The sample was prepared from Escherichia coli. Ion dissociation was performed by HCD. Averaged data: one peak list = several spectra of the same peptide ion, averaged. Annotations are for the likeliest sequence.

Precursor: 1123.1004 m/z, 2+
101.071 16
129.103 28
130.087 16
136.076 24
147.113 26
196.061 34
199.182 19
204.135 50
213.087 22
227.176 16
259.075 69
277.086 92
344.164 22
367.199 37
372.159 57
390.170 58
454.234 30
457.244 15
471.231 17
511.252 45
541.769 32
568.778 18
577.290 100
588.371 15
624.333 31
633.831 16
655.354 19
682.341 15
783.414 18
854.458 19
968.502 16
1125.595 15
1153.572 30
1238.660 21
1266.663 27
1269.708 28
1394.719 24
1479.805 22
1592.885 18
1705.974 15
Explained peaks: 147.113 [y_1 +K]; 204.135 [y_2 +G]; 367.199 [y_3 +Y]; 454.234 [y_4 +S]; 511.252 [y_5 +G]; 624.333 [y_6 +L]; 471.231 [b_4]; 655.354 [b_6 +LA]; 783.414 [b_7 +Q]; 854.458 [b_8 +A]; 968.502 [b_9 +N]; 541.769 [b_10++ +N]; 1153.572 [b_11 +A]; 577.290 [b_11++]; 1266.663 [b_12 +L]; 633.831 [b_12++]; 129.103 [y_1-H2O]; 130.087 [y_1-NH3]; 568.778 [b_11-NH3++]; 1238.660 [a_12]; 199.182 [LL-CO internal]; 227.176 [LL internal]; 101.071 [Imm-Q]; 136.076 [Imm-Y]
First choice: RQGELAQANNALQ[+0.9840]LLLGSYGK
Confidence: 0.98
Not ruled out: -
Mods: deamidation on Q13
Explained intensity: 56%
Protein: Cation efflux system protein CusC (cusC, P77211)
Location: 231-251
Species: Escherichia coli
Stretches of unproven order: R1-E4, L5-A6, Q13-L15